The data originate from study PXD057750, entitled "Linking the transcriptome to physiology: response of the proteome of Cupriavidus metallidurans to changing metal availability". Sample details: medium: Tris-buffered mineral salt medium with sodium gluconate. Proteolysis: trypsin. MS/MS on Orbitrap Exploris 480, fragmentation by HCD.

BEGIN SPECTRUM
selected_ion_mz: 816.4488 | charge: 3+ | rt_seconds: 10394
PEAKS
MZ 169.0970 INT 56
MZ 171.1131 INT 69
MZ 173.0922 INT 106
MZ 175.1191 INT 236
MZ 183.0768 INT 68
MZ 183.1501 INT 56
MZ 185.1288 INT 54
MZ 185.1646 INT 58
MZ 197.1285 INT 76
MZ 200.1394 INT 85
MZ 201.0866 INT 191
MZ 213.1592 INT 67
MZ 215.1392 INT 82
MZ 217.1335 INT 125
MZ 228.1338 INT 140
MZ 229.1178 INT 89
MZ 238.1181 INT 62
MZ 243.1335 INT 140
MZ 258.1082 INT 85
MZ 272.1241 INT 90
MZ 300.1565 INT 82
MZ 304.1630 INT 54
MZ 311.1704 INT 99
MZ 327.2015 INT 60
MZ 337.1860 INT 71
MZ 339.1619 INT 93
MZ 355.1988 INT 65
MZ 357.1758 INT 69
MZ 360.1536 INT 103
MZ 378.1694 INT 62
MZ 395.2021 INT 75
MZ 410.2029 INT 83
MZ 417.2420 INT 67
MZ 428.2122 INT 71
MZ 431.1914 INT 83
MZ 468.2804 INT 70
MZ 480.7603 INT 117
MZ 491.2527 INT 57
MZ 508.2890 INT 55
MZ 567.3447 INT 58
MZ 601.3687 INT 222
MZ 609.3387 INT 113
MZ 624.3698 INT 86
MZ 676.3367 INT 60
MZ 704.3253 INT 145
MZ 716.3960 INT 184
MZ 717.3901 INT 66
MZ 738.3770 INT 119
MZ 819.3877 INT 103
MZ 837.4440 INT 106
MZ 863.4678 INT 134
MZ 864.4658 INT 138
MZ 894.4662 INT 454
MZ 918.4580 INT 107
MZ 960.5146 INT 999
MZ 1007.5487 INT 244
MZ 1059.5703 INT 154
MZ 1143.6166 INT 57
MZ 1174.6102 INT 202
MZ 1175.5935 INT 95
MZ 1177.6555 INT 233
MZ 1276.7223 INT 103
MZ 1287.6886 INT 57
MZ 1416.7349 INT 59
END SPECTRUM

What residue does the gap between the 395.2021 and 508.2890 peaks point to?
A residue mass of 113.0841, that of leucine or isoleucine (L/I), matches the observed gap of 113.0869.

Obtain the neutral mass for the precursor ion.
2446.325 Da, the result of (m/z minus 1.00728) times 3.

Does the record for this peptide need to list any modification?
No modification to report.

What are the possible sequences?
AEAEFGVPASVIVGIIGVETIYGR (fairly high)

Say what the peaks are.
| m/z | ion |
|---|---|
| 173.0922 | a2 |
| 175.1191 | y1 |
| 183.0768 | b2-H2O |
| 201.0866 | b2 |
| 272.1241 | b3 |
| 355.1988 | internal VPAS |
| 395.2021 | y3 |
| 468.2804 | internal PASVI |
| 508.2890 | y4 |
| 567.3447 | internal PASVIV |
| 609.3387 | y5 |
| 704.3253 | b7 |
| 738.3770 | y6 |
| 837.4440 | y7 |
| 894.4662 | y8 |
| 1007.5487 | y9 |
| 1177.6555 | y11 |
| 1276.7223 | y12 |
Probably co-isolated: EAGVAIDYVLEIDVPFDAIIER, charge 3, m/z 816.43; its peaks: b3 258.1082, y2 304.1630, b4 357.1758, y3 417.2420, b5 428.2122, y5 601.3687, y6 716.3960, b8 819.3877, b9 918.4580, y8 960.5146, y10 1174.6102, y11 1287.6886, y12 1416.7349